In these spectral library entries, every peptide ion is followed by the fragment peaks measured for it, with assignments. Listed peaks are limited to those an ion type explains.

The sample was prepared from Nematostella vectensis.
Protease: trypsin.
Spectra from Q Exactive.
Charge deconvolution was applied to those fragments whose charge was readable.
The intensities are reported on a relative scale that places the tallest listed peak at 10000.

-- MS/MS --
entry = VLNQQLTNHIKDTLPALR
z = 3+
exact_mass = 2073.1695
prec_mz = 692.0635
Product m/z,norm. int.,ion
157.108,387,y1-H2O+
175.119,1933,y1+
185.165,3316,a2+
213.160,1617,b2+
228.134,523,internal-LN
243.109,1084,internal-NQ
327.202,563,b3+
359.240,1596,y3+
371.167,518,internal-NQQ
456.293,2934,y4+
639.368,398,y11++
670.425,1767,y6+
681.384,351,y12-NH3++
785.451,1834,y7+
801.461,711,y14-H2O++
865.487,461,y15-H2O++
911.499,361,b8+
913.541,1854,y8+
1163.683,1210,y10+
1378.779,2942,y12+
1491.865,3852,y13+
1602.897,3495,y14-NH3+
1619.924,2502,y14+
1730.954,3250,y15-NH3+
1747.981,1931,y15+
1844.999,3230,y16-NH3+
1862.022,10000,y16+
1975.097,918,y17+
Certainty: very strong, 99%

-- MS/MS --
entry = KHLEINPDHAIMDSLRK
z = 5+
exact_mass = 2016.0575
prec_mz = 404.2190
Product m/z,norm. int.,ion
147.113,3727,y1+
249.135,7853,b2-NH3+
266.162,1273,b2+
303.213,955,y2+
350.144,760,internal-PDH
362.220,2247,b3-NH3+
416.300,794,y3+
421.181,2828,internal-PDHA
491.261,1509,b4-NH3+
503.330,10000,y4+
508.287,1150,b4+
534.265,2250,b9-NH3++
542.783,728,b9++
600.344,5440,y5-H2O+
618.356,7284,y5+
749.401,4335,y6+
862.479,1141,y7+
1070.579,3335,y9+
Certainty: very strong, 99%

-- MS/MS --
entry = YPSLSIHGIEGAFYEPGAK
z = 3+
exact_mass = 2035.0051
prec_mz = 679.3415
Product m/z,norm. int.,ion
147.112,1191,y1+
155.081,829,internal-PG
157.097,597,internal-PS-CO
159.077,266,internal-EG-CO
167.082,340,internal-PS-H2O
171.113,535,internal-GI
185.092,878,internal-PS
187.071,266,internal-EG
201.123,1212,y2-NH3+
218.150,304,y2+
226.118,695,internal-PGA
233.128,3894,a2+
261.123,3416,b2+
275.170,604,y3+
280.166,299,internal-PSL-H2O
288.154,257,internal-SLS
298.176,986,internal-PSL
348.158,517,b3+
354.212,262,y4-H2O+
372.224,10000,y4+
385.207,278,internal-PSLS
483.257,622,y5-H2O+
501.268,1006,y5+
635.354,257,internal-PSLSIH
664.331,2292,y6+
811.396,2158,y7+
855.433,1815,b8+
879.944,542,y17-NH3++
882.434,331,y8+
939.454,2654,y9+
1068.496,2725,y10+
1154.576,448,b11+
1181.586,859,y11+
1238.605,2742,y12+
1375.667,4500,y13+
1575.773,1813,y15+
1688.862,1826,y16+
1775.893,6821,y17+
1872.952,8896,y18+
Certainty: very strong, 99%